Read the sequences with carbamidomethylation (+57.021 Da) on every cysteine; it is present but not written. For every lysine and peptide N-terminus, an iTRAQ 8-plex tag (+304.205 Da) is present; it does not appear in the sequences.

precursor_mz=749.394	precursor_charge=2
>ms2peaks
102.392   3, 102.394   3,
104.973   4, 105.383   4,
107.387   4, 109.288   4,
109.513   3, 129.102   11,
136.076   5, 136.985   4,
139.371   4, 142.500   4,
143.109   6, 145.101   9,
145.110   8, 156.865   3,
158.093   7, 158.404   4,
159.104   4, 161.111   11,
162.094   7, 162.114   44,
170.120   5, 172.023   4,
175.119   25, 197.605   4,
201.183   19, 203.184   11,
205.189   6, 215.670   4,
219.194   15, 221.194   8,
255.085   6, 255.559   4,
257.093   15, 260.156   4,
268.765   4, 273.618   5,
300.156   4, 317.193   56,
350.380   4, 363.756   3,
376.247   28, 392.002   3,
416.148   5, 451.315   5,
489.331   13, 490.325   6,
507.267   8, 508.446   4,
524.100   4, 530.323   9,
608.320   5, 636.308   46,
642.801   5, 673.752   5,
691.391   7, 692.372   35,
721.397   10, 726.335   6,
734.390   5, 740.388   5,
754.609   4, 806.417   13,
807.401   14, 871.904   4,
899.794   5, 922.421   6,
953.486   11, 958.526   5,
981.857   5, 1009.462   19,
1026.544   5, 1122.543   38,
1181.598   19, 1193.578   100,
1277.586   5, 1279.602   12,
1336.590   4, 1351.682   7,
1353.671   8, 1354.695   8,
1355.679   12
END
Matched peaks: 175.12: y1 +R, 317.19: y3 +AA, 692.37: y6 +FLD, 807.40: y7 +D, 922.42: y8 +D, 1009.46: y9 +S, 1122.54: y10 +L, 376.25: b1 +A, 489.33: b2 +L, 691.39: b4 +SD, 806.42: b5 +D, 953.49: b6 +F, 1181.60: b8 +LD, 158.09: y1-NH3, 740.39: precursor-H2O(2+), 300.16: int(LDA), 490.33: b2 13C
Best hit: ALSDDFLDAAR
Confidence: 99%
Share of listed intensity explained: 35% | Measured neutral mass: 1496.773 Da | Order not shown by the fragments: L7-D8

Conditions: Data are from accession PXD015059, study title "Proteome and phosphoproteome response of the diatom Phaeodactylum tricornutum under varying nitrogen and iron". Sample species: Phaeodactylum tricornutum. Experimental condition: material: cells; fraction: fraction 4. Measured on LTQ Orbitrap Velos.